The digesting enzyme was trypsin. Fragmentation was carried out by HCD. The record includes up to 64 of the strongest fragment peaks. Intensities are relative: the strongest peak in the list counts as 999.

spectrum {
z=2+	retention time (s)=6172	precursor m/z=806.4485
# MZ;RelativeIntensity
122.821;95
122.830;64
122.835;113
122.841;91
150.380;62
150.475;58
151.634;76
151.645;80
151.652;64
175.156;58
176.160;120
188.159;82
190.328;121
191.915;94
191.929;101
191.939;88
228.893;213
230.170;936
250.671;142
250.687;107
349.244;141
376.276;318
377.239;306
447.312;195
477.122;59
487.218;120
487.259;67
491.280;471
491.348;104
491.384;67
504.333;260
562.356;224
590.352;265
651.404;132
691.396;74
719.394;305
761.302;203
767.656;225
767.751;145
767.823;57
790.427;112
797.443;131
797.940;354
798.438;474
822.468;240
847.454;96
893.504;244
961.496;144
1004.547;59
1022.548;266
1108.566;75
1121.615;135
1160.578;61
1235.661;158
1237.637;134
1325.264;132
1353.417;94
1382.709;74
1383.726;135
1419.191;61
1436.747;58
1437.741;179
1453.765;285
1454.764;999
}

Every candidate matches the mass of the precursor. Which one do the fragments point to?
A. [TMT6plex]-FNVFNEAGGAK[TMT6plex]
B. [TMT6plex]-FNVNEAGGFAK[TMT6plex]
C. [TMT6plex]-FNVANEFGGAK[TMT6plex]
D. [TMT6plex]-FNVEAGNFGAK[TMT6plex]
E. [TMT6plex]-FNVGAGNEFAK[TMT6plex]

Answer: D, [TMT6plex]-FNVEAGNFGAK[TMT6plex]. Counting the matched b and y ions gives 10 for A, 10 for B, 10 for C, 17 for D and 8 for E.

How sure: firm
Peaks accounted for: cleaved tag at 230.170; a_1 at 349.244; y_1 at 376.276; b_1 at 377.239; y_2 at 447.312; b_2 at 491.280; y_3 at 504.333; a_3 at 562.356; b_3 at 590.352; y_4 at 651.404; a_4 at 691.396; b_4 at 719.394; b_5 at 790.427; precursor-H2O^2 at 797.443; precursor-NH3^2 at 797.940; precursor-NH3^2 M+1 at 798.438; y_6 at 822.468; b_6 at 847.454; y_7 at 893.504; b_7 at 961.496; y_8-H2O at 1004.547; y_8 at 1022.548; b_8 at 1108.566; y_9 at 1121.615; y_10 at 1235.661